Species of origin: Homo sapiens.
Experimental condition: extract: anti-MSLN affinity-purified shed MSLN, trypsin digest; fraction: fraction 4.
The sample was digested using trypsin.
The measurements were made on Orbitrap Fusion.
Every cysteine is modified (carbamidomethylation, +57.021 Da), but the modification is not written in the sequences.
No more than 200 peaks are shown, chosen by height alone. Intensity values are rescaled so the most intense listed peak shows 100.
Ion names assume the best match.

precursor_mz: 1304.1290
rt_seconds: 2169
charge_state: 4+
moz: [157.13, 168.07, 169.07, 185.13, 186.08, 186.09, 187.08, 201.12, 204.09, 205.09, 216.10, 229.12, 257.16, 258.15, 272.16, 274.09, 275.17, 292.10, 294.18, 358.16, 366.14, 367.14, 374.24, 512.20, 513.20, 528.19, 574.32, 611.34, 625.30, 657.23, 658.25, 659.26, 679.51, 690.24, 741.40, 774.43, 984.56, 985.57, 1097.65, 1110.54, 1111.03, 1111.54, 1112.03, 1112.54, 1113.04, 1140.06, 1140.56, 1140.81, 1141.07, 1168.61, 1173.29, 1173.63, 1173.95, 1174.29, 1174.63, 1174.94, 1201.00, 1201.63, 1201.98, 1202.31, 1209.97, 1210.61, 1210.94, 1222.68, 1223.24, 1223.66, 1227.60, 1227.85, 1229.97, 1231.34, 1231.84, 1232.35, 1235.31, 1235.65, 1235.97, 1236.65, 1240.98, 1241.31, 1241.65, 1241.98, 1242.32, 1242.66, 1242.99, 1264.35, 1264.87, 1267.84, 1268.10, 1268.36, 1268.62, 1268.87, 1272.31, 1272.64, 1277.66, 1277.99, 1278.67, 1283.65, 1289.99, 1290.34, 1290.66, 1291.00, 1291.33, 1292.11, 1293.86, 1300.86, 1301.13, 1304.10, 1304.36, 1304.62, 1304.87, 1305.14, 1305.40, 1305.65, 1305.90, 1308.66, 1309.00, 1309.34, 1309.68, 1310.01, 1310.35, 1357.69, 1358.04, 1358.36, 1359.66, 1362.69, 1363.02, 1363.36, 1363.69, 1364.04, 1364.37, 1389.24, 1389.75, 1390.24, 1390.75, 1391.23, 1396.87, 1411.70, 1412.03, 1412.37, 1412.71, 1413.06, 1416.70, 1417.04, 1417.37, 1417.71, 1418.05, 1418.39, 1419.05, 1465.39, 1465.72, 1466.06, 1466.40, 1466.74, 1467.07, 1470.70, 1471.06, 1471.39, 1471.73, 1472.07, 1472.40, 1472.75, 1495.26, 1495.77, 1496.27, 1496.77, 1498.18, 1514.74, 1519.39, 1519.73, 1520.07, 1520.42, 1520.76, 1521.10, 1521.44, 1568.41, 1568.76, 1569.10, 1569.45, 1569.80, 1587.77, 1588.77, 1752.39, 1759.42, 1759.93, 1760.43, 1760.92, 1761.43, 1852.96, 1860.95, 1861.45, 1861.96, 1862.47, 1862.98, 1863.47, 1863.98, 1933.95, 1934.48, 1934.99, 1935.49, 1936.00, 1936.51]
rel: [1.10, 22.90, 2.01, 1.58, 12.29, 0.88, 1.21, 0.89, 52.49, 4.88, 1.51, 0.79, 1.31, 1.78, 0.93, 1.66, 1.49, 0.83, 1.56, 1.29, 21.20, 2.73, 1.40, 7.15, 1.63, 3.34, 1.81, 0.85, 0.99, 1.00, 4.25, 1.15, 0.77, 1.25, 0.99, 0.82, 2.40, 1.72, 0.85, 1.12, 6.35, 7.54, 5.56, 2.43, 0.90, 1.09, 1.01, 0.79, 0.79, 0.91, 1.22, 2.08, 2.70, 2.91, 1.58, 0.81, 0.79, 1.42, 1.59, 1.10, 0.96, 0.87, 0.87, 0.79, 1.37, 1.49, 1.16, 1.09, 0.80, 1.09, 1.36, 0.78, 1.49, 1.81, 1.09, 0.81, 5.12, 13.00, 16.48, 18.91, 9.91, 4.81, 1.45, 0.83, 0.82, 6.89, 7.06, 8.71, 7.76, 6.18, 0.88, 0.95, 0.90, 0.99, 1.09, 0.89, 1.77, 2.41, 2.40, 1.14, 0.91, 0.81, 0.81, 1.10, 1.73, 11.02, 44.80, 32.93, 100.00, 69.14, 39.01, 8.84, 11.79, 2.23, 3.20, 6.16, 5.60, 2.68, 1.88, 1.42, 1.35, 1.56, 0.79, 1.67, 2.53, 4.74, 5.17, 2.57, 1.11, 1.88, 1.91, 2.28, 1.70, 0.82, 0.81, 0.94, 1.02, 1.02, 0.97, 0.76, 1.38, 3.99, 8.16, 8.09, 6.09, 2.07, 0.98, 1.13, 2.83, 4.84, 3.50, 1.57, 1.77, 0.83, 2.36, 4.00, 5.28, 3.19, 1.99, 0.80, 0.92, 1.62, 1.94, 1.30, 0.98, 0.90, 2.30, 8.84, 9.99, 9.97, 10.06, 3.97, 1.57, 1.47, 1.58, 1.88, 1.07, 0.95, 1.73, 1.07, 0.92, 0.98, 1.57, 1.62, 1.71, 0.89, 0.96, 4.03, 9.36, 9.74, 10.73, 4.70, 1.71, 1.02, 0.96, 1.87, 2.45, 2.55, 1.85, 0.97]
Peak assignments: 275.17 is y2+, 374.24 is y3+, 574.32 is y5+, 774.43 is y7+, 984.56 is y9+, 1097.65 is y10+, 1222.68 is y22++, 1389.24 is y25++, 185.13 is b2+, 272.16 is b3+, 741.40 is b7+, 1359.66 is b13+, 257.16 is y2-H2O+, 258.15 is y2-NH3+, 625.30 is b6-NH3+, 1860.95 is b17-H2O+, 157.13 is a2+, 168.07 is HexNAc-2H2O oxonium, 186.08 is HexNAc-H2O oxonium, 204.09 is HexNAc oxonium, 366.14 is HexHexNAc oxonium, 512.20 is HexHexNAcFuc oxonium, 528.19 is Hex2HexNAc oxonium, 1173.29 is Y0+++, 1240.98 is Y1+++, 1308.66 is Y2+++, 1362.69 is Y3+++, 1416.70 is Y4+++, 1759.42 is Y0++, 201.12 is internal LS, 216.10 is internal SQ, 229.12 is internal DL, 611.34 is internal PLTVAE, 169.07 is HexNAc-2H2O oxonium M+1, 187.08 is HexNAc-H2O oxonium M+1, 205.09 is HexNAc oxonium M+1, 367.14 is HexHexNAc oxonium M+1, 513.20 is HexHexNAcFuc oxonium M+1, 985.57 is y9+ M+1, 1173.63 is Y0+++ M+1, 1173.95 is Y0+++ M+2, 1174.29 is Y0+++ M+3, 1241.31 is Y1+++ M+1, 1241.65 is Y1+++ M+2, 1241.98 is Y1+++ M+3, 1309.00 is Y2+++ M+1, 1309.34 is Y2+++ M+2, 1309.68 is Y2+++ M+3, 1363.02 is Y3+++ M+1, 1363.36 is Y3+++ M+2, 1363.69 is Y3+++ M+3, 1417.04 is Y4+++ M+1, 1417.37 is Y4+++ M+2, 1417.71 is Y4+++ M+3, 1759.93 is Y0++ M+1, 1760.43 is Y0++ M+2, 1760.92 is Y0++ M+3
Peptide: ALSQQNVSMDLATFMKLRTDAVLPLTVAEVQK with an N-glycan of about 1696 Da, composition not settled
Probability: 90%